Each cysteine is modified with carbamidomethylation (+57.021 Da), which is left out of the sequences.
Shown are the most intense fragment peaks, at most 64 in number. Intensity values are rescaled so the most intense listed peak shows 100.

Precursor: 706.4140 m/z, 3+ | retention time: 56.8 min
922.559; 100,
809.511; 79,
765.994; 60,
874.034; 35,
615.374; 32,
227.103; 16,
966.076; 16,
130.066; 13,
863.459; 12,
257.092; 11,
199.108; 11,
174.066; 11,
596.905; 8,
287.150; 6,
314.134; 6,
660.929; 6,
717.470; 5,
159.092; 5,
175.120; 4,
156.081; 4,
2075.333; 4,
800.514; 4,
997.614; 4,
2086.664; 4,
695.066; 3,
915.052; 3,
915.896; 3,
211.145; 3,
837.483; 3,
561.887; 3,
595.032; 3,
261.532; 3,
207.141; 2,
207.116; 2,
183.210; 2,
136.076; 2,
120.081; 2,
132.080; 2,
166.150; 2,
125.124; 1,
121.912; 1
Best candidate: WSPESPLQAPRVLIALLAR, probability 0.99
Modified residues: none; Error: +2.1 ppm; Share of listed intensity explained: 79%; Taxon: Homo sapiens; Neutral mass: 2116.220 Da; Order not fixed by the main ion series: A9-A18
Marked peaks:
922.559; 100 (y17 2+),
809.511; 79 (y15 2+),
765.994; 60 (y14 2+),
874.034; 35 (y16 2+),
615.374; 32 (y17 3+),
227.103; 16 (int(PE)),
966.076; 16 (y18 2+),
130.066; 13 (n/a),
863.459; 12 (n/a),
257.092; 11 (n/a),
199.108; 11 (int(PE-CO)),
174.066; 11 (n/a),
596.905; 8 (y11 2+),
287.150; 6 (n/a),
314.134; 6 (int(SPE)),
660.929; 6 (y12 2+),
717.470; 5 (y13 2+),
159.092; 5 (immonium W),
175.120; 4 (y1),
156.081; 4 (n/a),
2075.333; 4 (n/a),
800.514; 4 (y15-H2O 2+),
997.614; 4 (n/a),
2086.664; 4 (n/a),
695.066; 3 (n/a),
915.052; 3 (n/a),
915.896; 3 (n/a),
211.145; 3 (int(PL)),
837.483; 3 (n/a),
561.887; 3 (n/a),
595.032; 3 (n/a),
261.532; 3 (n/a),
207.141; 2 (n/a),
207.116; 2 (n/a),
183.210; 2 (n/a),
136.076; 2 (n/a),
120.081; 2 (n/a),
132.080; 2 (n/a),
166.150; 2 (n/a),
125.124; 1 (n/a),
121.912; 1 (n/a)

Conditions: Taxonomy: Homo sapiens. The sample was digested using trypsin. These are HCD spectra.